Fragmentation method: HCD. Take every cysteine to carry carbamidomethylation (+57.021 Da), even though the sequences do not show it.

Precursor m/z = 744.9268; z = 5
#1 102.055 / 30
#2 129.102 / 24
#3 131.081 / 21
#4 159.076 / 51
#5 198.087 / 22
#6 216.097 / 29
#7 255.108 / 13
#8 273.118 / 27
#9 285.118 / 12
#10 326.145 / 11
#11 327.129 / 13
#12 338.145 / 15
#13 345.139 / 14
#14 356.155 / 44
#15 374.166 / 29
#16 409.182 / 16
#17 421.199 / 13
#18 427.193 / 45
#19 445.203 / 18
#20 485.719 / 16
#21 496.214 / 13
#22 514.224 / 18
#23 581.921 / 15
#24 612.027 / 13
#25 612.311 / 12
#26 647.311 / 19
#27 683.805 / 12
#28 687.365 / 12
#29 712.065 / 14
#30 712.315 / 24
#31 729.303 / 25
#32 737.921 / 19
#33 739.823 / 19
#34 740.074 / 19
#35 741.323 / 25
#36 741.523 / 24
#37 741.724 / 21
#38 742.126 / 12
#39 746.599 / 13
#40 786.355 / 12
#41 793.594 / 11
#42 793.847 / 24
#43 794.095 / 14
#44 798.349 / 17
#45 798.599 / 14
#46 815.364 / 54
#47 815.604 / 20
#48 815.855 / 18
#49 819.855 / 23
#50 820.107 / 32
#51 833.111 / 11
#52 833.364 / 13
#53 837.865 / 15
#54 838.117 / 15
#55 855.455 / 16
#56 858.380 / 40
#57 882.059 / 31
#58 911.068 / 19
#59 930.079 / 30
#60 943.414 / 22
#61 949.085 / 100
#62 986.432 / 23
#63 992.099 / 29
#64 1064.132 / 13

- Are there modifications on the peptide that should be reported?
  None to report.

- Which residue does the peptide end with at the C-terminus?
  Arginine (R)

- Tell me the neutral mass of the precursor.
  3719.598 Da, calculated as (m/z − 1.00728) × 5.

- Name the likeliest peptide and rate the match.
  TGGGTASGGTEGGSAESEGAKIDASKNEEDEGHSNSSPR (firm)

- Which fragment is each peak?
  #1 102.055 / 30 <imm E>
#2 129.102 / 24 <?>
#3 131.081 / 21 <a2+>
#4 159.076 / 51 <b2+>
#5 198.087 / 22 <b3-H2O+>
#6 216.097 / 29 <b3+>
#7 255.108 / 13 <b4-H2O+>
#8 273.118 / 27 <b4+>
#9 285.118 / 12 <?>
#10 326.145 / 11 <?>
#11 327.129 / 13 <?>
#12 338.145 / 15 <?>
#13 345.139 / 14 <int(GGTE)>
#14 356.155 / 44 <b5-H2O+>
#15 374.166 / 29 <b5+>
#16 409.182 / 16 <?>
#17 421.199 / 13 <y8++>
#18 427.193 / 45 <b6-H2O+>
#19 445.203 / 18 <b6+>
#20 485.719 / 16 <y9++>
#21 496.214 / 13 <?>
#22 514.224 / 18 <b7-H2O+>
#23 581.921 / 15 <y16+++>
#24 612.027 / 13 <?>
#25 612.311 / 12 <?>
#26 647.311 / 19 <y6+>
#27 683.805 / 12 <?>
#28 687.365 / 12 <?>
#29 712.065 / 14 <?>
#30 712.315 / 24 <?>
#31 729.303 / 25 <y13++>
#32 737.921 / 19 <?>
#33 739.823 / 19 <?>
#34 740.074 / 19 <?>
#35 741.323 / 25 <p-H2O^5>
#36 741.523 / 24 <p-NH3^5>
#37 741.724 / 21 <p-NH3^5 M+1>
#38 742.126 / 12 <?>
#39 746.599 / 13 <?>
#40 786.355 / 12 <y22+++>
#41 793.594 / 11 <?>
#42 793.847 / 24 <?>
#43 794.095 / 14 <?>
#44 798.349 / 17 <?>
#45 798.599 / 14 <?>
#46 815.364 / 54 <y23+++>
#47 815.604 / 20 <?>
#48 815.855 / 18 <?>
#49 819.855 / 23 <?>
#50 820.107 / 32 <?>
#51 833.111 / 11 <?>
#52 833.364 / 13 <?>
#53 837.865 / 15 <?>
#54 838.117 / 15 <?>
#55 855.455 / 16 <?>
#56 858.380 / 40 <y24+++>
#57 882.059 / 31 <y25+++>
#58 911.068 / 19 <y26+++>
#59 930.079 / 30 <y27+++>
#60 943.414 / 22 <?>
#61 949.085 / 100 <y28+++>
#62 986.432 / 23 <y18++>
#63 992.099 / 29 <y29+++>
#64 1064.132 / 13 <?>

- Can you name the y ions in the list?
  y6, y8, y9, y13, y16, y18, y22, y23, y24, y25, y26, y27, y28 and y29.

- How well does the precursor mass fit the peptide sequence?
  Since the calculated m/z is 744.9276, the error works out to -1.0 ppm.

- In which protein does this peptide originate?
  Heterogeneous nuclear ribonucleoprotein D0 (HNRNPD, Q14103), residues 47 to 85.

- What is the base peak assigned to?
  m/z 949.085 is labelled y28+++, which refers to the last 28 residues (GGSAESEGAKIDASKNEEDEGHSNSSPR), charge 3+.